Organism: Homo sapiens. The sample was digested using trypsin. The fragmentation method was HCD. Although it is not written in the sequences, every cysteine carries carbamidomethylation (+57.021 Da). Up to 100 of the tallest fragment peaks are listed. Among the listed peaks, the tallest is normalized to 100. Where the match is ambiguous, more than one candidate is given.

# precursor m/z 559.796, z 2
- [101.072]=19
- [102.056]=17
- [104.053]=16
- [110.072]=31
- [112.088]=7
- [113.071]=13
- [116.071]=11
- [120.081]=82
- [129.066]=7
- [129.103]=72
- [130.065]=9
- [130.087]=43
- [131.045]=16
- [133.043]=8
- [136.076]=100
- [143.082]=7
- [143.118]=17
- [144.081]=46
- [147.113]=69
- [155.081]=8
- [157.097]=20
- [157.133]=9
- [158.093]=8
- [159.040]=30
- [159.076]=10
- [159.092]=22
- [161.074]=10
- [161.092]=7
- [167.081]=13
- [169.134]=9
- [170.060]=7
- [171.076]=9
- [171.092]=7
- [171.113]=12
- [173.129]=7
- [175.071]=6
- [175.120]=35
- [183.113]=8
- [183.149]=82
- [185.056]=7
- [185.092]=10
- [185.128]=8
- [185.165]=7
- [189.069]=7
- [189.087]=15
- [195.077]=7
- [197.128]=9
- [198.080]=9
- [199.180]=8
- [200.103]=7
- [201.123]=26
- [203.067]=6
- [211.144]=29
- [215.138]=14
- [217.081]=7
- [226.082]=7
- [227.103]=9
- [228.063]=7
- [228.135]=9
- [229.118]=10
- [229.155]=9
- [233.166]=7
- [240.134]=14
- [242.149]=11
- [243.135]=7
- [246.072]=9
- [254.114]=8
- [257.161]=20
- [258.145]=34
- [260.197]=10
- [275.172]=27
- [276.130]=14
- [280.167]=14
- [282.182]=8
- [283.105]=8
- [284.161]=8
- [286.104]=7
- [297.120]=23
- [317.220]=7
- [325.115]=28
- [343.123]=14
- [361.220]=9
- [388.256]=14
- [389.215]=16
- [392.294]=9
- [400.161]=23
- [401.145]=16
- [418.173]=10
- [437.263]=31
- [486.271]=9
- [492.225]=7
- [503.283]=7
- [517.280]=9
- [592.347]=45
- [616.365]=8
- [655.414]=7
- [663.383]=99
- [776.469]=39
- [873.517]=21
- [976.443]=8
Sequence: [+43.0058]-DSPIAGFLQK 0.99
Molecular formula: C50H79N13O16; Bonds covered: 8 of 9; Protein: Methylmalonyl-CoA epimerase, mitochondrial (MCEE, Q96PE7); Observed mass: 1117.577 Da
Marked peaks:
  101.072 Imm-Q
  120.081 Imm-F
  129.103 y1-H2O
  130.087 y1-NH3
  131.045 a1
  147.113 y1
  159.040 b1
  228.063 b2-H2O
  242.149 internal-IAG
  246.072 b2
  257.161 y2-H2O
  258.145 y2-NH3
  275.172 y2
  282.182 internal-PIA
  325.115 b3-H2O
  343.123 b3
  388.256 y3
  437.263 y8 2+
  486.271 internal-PIAGF
  592.347 y5
  663.383 y6
  776.469 y7
  873.517 y8